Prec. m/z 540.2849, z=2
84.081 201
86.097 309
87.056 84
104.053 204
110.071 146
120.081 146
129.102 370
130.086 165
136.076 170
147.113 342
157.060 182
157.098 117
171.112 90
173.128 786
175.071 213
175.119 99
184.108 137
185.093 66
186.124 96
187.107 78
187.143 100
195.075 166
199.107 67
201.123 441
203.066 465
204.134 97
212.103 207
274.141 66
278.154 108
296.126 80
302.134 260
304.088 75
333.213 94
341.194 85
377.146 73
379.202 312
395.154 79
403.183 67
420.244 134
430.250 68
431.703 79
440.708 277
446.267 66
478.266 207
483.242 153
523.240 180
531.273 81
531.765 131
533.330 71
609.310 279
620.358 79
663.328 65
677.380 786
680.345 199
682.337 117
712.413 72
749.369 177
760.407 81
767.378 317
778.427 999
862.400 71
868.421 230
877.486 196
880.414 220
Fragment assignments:
  84.08 immonium K-NH3
  86.10 immonium L/I
  129.10 y1-H2O
  130.09 y1-NH3
  147.11 y1
  175.07 a2
  203.07 b2
  274.14 a3
  302.13 b3
  333.21 y3
  403.18 b4
  420.24 y4
  430.25 y9-H2O²⁺
  531.27 precursor-H2O²⁺
  531.77 precursor-NH3²⁺
  533.33 y5
  620.36 y6
  677.38 y7
  778.43 y8
Rank 1: SDVTGSISSVK
Assignment confidence: very high, 99%
Modified residues: none
Formula: C44H78N12O19
Calculated mass: 1078.5506 Da
Error: +4.3 ppm
Intensity explained: 40%
Bonds covered: 8 of 10
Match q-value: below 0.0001

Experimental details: Organism of origin: Maribacter sp. MAR_2009_72. Conditions of this sample: strain: MAR_2009_72 (DSM 29384); material: cells; medium: HaHa_100V with 0.3 g/L casamino acids; treatment: galactose; dose: 2 g/L; time: harvest at OD600 0.25. Proteins were digested with trypsin. Instrument used: Q Exactive HF. Fragmentation used: HCD.